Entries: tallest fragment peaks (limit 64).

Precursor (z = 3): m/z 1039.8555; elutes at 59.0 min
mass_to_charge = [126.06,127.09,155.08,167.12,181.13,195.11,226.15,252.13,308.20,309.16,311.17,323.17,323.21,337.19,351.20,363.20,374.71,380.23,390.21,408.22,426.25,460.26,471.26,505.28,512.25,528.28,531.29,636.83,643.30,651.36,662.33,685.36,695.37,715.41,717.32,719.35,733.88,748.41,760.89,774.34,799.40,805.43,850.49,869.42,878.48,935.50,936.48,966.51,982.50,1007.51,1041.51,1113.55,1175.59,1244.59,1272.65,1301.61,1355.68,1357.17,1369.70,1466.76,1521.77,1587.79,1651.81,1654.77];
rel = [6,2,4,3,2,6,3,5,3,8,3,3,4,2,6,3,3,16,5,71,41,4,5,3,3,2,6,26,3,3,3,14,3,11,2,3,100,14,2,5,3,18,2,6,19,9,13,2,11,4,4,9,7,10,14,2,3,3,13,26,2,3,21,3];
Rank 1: GPPGVPPLYGPPM[Oxidation]LMMPPPPAAMGPPGAPPGR
Reliability: moderate, 75%
Lower-ranked matches: GPPGVPPLYGPPMLM[Oxidation]MPPPPAAMGPPGAPPGR (very low, 20%)
Same sequence; the site is what is uncertain.
Protein's organism: Homo sapiens; Precursor neutral mass: 3116.545 Da
Peaks accounted for (top candidate): 426.25 y4, 651.36 y7 +PGA, 748.41 y8 +P, 374.71 y8++, 805.43 y9 +G, 1007.51 y11 +AM, 1175.59 y13 +PA, 1272.65 y14 +P, 636.83 y14++, 1369.70 y15 +P, 685.36 y15++, 1466.76 y16 +P, 733.88 y16++, 799.40 y17++ +M, 1355.68 y27++, 155.08 b2 +GP, 252.13 b3 +P, 309.16 b4 +G, 408.22 b5 +V, 505.28 b6 +P, 715.41 b8 +PL, 878.48 b9 +Y, 935.50 b10 +G, 1651.81 b16, 390.21 b5-H2O, 127.09 a2, 380.23 a5, 850.49 a9, 167.12 PP-CO internal, 195.11 PP internal, 308.20 PPL internal, 323.17 PPGA internal, 337.19 PPAA internal, 351.20 PPGV internal, 363.20 PPPA internal, 460.26 PPPPA internal, 471.26 PPLY internal, 528.28 PPLYG internal, 531.29 PPPPAA internal, 717.32 PPM[Oxidation]LMM internal

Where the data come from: Taxonomy: Homo sapiens. Peptides were fragmented with HCD.